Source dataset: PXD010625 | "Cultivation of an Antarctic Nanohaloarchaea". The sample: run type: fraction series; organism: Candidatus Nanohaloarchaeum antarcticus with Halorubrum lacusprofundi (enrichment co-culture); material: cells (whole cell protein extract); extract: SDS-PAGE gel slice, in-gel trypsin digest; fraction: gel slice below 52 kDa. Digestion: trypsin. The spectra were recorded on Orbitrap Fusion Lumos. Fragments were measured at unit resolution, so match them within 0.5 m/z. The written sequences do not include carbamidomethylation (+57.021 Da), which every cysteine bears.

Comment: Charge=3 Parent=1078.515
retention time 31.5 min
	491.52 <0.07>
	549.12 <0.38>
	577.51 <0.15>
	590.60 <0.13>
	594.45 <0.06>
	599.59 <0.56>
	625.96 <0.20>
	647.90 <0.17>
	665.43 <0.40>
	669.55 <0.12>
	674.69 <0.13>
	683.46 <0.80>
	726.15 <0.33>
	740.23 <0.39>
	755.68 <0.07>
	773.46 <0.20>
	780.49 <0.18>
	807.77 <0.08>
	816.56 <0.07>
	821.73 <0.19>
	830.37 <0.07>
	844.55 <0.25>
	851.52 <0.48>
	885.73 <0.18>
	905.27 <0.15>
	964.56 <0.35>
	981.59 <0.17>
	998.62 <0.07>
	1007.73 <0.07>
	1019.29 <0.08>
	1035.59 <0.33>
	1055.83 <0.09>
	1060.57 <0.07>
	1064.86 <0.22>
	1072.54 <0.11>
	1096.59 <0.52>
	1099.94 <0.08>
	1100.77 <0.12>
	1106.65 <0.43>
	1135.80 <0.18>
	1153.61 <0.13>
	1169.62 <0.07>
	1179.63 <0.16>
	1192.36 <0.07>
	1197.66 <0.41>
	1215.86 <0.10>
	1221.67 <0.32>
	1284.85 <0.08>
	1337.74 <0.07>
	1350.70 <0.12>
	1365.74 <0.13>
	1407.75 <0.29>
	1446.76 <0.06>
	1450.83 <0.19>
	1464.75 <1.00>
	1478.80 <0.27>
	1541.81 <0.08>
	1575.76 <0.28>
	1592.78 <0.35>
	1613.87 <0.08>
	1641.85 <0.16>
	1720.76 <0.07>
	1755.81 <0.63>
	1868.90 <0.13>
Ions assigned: 594.45 = y5, 665.43 = y6 +A, 780.49 = y7 +D, 851.52 = y8 +A, 964.56 = y9 +I, 1035.59 = y10 +A, 1106.65 = y11 +A, 1221.67 = y12 +D, 1350.70 = y13 +E, 1407.75 = y14 +G, 1464.75 = y15 +G, 1592.78 = y16 +Q, 1755.81 = y17 +Y, 1868.90 = y18 +I, 1019.29 = y20++ +PA, 773.46 = b6, 844.55 = b7 +A, 981.59 = b8 +H, 491.52 = b8++, 1096.59 = b9 +D, 549.12 = b9++, 1197.66 = b10 +T, 599.59 = b10++, 647.90 = b11++ +P, 1365.74 = b12 +A, 683.46 = b12++, 1478.80 = b13 +I, 740.23 = b13++, 1641.85 = b14 +Y, 885.73 = b15++ +Q, 1064.86 = b19++, 1099.94 = b20++ +A, 1135.80 = b21++ +A, 1192.36 = b22++ +I, 1446.76 = y15-H2O, 1575.76 = y16-NH3, 1060.57 = y21-H2O++, 1179.63 = b10-H2O, 905.27 = b16-H2O++, 1055.83 = b19-H2O++, 816.56 = a7, 1169.62 = a10, 1337.74 = a12, 1450.83 = a13, 1613.87 = a14, 1072.54 = p-H2O+++
First choice: NRPIYEAHDTPAIYQGGEDAAIADASFNAR
Conf.: high, 99%
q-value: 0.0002
Observed mass: 3232.523 Da
Stretches of unproven order: N1-E6, S26-R30